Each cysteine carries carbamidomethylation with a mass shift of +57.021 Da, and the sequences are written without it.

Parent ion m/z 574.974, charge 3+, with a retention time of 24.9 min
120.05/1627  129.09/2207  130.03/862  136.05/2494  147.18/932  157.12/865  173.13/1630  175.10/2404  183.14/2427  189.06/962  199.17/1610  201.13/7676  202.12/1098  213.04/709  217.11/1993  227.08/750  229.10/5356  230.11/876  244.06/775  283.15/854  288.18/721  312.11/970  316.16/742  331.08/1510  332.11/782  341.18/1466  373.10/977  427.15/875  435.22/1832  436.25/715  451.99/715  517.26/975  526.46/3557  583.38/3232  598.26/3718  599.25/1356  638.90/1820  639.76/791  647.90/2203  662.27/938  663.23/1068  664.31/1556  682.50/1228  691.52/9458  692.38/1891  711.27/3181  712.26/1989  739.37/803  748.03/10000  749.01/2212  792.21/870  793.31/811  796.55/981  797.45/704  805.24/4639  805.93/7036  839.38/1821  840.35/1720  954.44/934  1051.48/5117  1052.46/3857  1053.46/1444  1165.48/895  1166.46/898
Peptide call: IDISENPDKIYFIR
Estimated confidence: 99%
Modifications: none; Formula: C79H123N19O24; Calculated monoisotopic mass: 1721.8988 Da; Protein match: Histone acetyltransferase MOF (mof, O02193); Measured neutral mass: 1721.900 Da; Order not shown by the fragments: none
What each peak is: 748.03 = y12^2, 691.52 = y11^2, 201.13 = a2, 229.10 = b2, 1051.48 = y8, 805.24 = y13^2, 1052.46 = y8 iso1, 598.26 = y4, 526.46 = y8^2, 583.38 = y9^2, 711.27 = y5, 136.05 = imm(Y), 175.10 = y1, 647.90 = y10^2, 435.22 = y3, 839.38 = y6, 638.90 = y10-18^2, 120.05 = imm(F), 599.25 = y4 iso1, 517.26 = y8-18^2, 954.44 = y7, 1165.48 = y9, 157.12 = y1-18, 288.18 = y2, 436.25 = y3 iso1

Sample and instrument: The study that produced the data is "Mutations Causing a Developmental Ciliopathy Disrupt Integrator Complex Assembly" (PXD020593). Species listed for the study: Drosophila melanogaster and Homo sapiens. The sample: strain: S2. Protein cleavage by trypsin. Mass spectrometer used: Orbitrap Fusion. Fragment masses are of low resolution, good to about 0.5 m/z.